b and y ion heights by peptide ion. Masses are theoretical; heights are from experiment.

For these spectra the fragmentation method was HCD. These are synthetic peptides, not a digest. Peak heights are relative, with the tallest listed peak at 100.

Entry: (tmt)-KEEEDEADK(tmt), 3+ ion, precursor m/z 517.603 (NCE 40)
376.276,100 = y1
487.308,82 = b2
491.303,88 = y2
562.340,67 = y3
616.350,49 = b3
691.382,13 = y4
745.393,16 = b4
806.409,11 = y5
860.420,33 = b5

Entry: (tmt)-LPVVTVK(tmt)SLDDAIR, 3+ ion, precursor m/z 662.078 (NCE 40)
175.119,45 = y1
288.203,3 = y2
343.254,100 = b1
359.240,62 = y3
440.307,6 = b2
474.267,46 = y4
539.375,16 = b3
573.838,6 = y8²⁺
589.294,3 = y5
598.413,7 = b7²⁺
623.372,6 = y9²⁺
638.444,8 = b4
673.896,11 = y10²⁺
702.378,5 = y6
723.430,14 = y11²⁺
739.492,5 = b5
755.984,9 = b10²⁺
772.964,4 = y12²⁺
789.410,16 = y7
813.498,28 = b11²⁺
821.490,75 = y13²⁺
849.016,11 = b12²⁺
905.558,5 = b13²⁺
1146.668,5 = y8
1346.784,8 = y10
1445.853,4 = y11

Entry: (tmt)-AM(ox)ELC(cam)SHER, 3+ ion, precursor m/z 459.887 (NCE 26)
175.119,8 = y1
221.114,4 = y3²⁺
264.630,12 = y4²⁺
304.162,12 = y2
344.645,25 = y5²⁺
401.187,21 = y6²⁺
441.220,25 = y3
448.243,17 = b2
528.253,67 = y4
577.285,100 = b3
602.270,8 = b8²⁺
688.283,92 = y5
690.369,33 = b4
801.367,4 = y6

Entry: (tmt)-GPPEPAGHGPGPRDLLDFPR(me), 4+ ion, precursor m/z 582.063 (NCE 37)
189.135,17 = y1
286.187,9 = y2
287.192,74 = b1
384.244,50 = b2
433.256,68 = y3
486.759,3 = b8²⁺
497.600,9 = y13³⁺
515.269,4 = b9²⁺
516.607,3 = y14³⁺
517.934,2 = b14³⁺
540.286,3 = y15³⁺
548.283,6 = y4
571.819,2 = y9²⁺
572.637,8 = y16³⁺
592.307,1 = b11²⁺
600.330,2 = y10²⁺
610.340,100 = b4
631.665,1 = b17³⁺
640.833,4 = b12²⁺
648.857,17 = y11²⁺
661.367,3 = y5
677.367,38 = y12²⁺
680.688,7 = b18³⁺
707.393,2 = b5
745.897,6 = y13²⁺
774.408,21 = y14²⁺
778.430,8 = b6
809.926,13 = y15²⁺
835.451,19 = b7
858.452,15 = y16²⁺
889.478,2 = y7
972.510,2 = b8

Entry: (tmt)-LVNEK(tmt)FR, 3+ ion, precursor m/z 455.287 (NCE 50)
175.119,83 = y1
322.187,12 = y2
340.226,2 = y3²⁺
343.254,100 = b1
442.323,39 = b2
556.366,29 = b3
679.445,1 = y3
685.408,11 = b4
808.488,1 = y4
922.531,2 = y5
1021.599,2 = y6

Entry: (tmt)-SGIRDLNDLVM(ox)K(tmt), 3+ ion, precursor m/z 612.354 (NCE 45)
317.202,7 = b1
322.208,6 = b4²⁺
374.224,13 = b2
376.276,22 = y1
379.722,20 = b5²⁺
436.264,2 = b6²⁺
487.308,19 = b3
493.285,11 = b7²⁺
523.311,3 = y2
550.799,100 = b8²⁺
607.341,13 = b9²⁺
622.380,1 = y3
656.875,4 = b10²⁺
758.436,3 = b5
985.563,3 = b7
1100.590,20 = b8
1213.674,4 = b9
1312.742,1 = b10
1461.830,1 = y10

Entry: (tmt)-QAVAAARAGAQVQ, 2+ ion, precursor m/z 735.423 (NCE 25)
147.076,18 = y1
246.145,20 = y2
358.229,79 = b1
374.203,6 = y3
429.266,51 = b2
449.277,11 = b7²⁺
484.796,5 = b8²⁺
502.262,3 = y5
528.334,68 = b3
573.299,4 = y6
599.371,25 = b4
612.854,47 = b11²⁺
662.388,100 = b12²⁺
670.409,19 = b5
729.400,6 = y7
741.446,17 = b6
800.437,15 = y8
871.474,20 = y9
942.512,38 = y10
1041.580,24 = y11
1096.642,4 = b10
1112.617,38 = y12
1224.701,7 = b11
1323.769,5 = b12

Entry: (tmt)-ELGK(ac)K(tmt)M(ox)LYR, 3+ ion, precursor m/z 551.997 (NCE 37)
175.119,67 = y1
338.182,10 = y2
350.216,3 = b4²⁺
359.213,26 = b1
451.266,11 = y3
472.297,14 = b2
528.845,100 = b5²⁺
591.847,4 = y7²⁺
602.362,31 = b6²⁺
648.389,6 = y8²⁺
658.904,19 = b7²⁺
699.424,10 = b4
740.436,13 = b8²⁺

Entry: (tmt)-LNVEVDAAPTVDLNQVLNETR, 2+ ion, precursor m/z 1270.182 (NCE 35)
175.119,9 = y1
276.167,17 = y2
343.254,31 = b1
405.209,3 = y3
457.297,43 = b2
519.252,9 = y4
556.366,29 = b3
632.336,11 = y5
685.408,69 = b4
731.405,6 = y6
784.477,31 = b5
859.463,6 = y7
899.504,100 = b6
970.541,57 = b7
973.506,9 = y8
1041.578,94 = b8
1086.590,69 = y9
1201.617,14 = y10
1239.678,6 = b10
1300.686,6 = y11
1338.747,6 = b11
1401.733,6 = y12
1453.774,17 = b12
1498.786,94 = y13
1566.858,3 = b13
1569.823,29 = y14
1640.860,60 = y15
1755.887,26 = y16
1854.956,20 = y17
1908.028,3 = b16
1983.998,14 = y18

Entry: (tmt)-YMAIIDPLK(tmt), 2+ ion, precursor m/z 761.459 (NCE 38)
376.276,31 = y1
393.234,25 = b1
489.360,3 = y2
524.274,22 = b2
586.413,100 = y3
595.311,36 = b3
701.440,8 = y4
708.395,22 = b4
814.524,5 = y5
821.479,7 = b5
927.608,2 = y6
936.506,28 = b6
998.645,2 = y7
1129.685,2 = y8

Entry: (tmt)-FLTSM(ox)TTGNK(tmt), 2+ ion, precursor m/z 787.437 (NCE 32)
376.276,32 = y1
377.239,100 = b1
490.319,98 = y2
547.340,55 = y3
591.370,52 = b3
648.388,65 = y4
678.402,34 = b4
749.435,48 = y5
825.438,10 = b5
896.471,8 = y6
926.485,8 = b6
983.503,21 = y7
1027.533,5 = b7
1084.551,29 = y8
1197.635,21 = y9

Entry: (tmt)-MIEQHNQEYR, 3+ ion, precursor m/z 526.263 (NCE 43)
175.119,45 = y1
338.182,67 = y2
361.211,100 = b1
423.696,5 = y6²⁺
434.731,6 = b5²⁺
467.225,15 = y3
474.295,84 = b2
491.753,11 = b6²⁺
595.283,21 = y4
603.337,97 = b3
709.326,60 = y5
731.396,55 = b4
846.385,13 = y6

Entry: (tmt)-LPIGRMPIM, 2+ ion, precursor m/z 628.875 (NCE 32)
343.254,42 = b1
360.195,5 = y3
383.760,9 = b5²⁺
449.281,6 = b6²⁺
457.751,1 = y8²⁺
491.236,2 = y4
497.807,2 = b7²⁺
553.391,3 = b3
554.349,7 = b8²⁺
610.413,1 = b4
704.358,3 = y6
817.442,2 = y7
914.495,100 = y8